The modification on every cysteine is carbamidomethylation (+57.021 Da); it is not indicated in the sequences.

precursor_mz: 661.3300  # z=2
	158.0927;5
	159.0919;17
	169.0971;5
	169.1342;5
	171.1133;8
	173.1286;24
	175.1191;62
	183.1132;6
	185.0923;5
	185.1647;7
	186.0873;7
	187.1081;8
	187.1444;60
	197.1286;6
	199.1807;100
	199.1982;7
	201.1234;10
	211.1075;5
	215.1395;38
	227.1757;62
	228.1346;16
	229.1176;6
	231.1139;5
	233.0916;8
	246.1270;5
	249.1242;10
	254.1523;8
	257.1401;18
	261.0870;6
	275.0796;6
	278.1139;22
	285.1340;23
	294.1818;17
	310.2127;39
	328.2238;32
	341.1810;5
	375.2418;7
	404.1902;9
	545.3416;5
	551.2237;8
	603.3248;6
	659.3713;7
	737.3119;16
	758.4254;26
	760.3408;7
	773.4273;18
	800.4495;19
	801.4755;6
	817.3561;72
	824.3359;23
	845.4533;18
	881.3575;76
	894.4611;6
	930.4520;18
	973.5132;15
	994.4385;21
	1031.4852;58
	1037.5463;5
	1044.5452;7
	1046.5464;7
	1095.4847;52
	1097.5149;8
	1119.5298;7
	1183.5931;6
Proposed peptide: LLTLGSWM(ox)GGDR
Estimated probability: 99%
Other possibilities: none
Modified residues: oxidation on M8
Elemental formula: C57H92N16O18S
Theoretical neutral mass: 1320.6496 Da
Intensity explained: 64%
Backbone bonds with an ion: 8 of 11
Neutral mass: 1320.645 Da
Stretches of unproven order: G9-D11
Fragment assignments: 158.0927 -> y(1)-NH3 | 159.0919 -> imm. W | 171.1133 -> internal-LG | 175.1191 -> y(1) | 187.1444 -> internal-LT-CO | 197.1286 -> internal-LT-H2O | 199.1807 -> a(2) | 215.1395 -> internal-LT | 227.1757 -> b(2) | 310.2127 -> b(3)-H2O | 328.2238 -> b(3) | 404.1902 -> y(4) | 551.2237 -> y(5) | 737.3119 -> y(6) | 760.3408 -> y(7)-CH4SO | 817.3561 -> y(8)-CH4SO | 824.3359 -> y(7) | 881.3575 -> y(8) | 994.4385 -> y(9) | 1031.4852 -> y(10)-CH4SO | 1095.4847 -> y(10)

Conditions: Enzyme used for proteolysis: trypsin. Instrument: Q Exactive; fragmentation: HCD.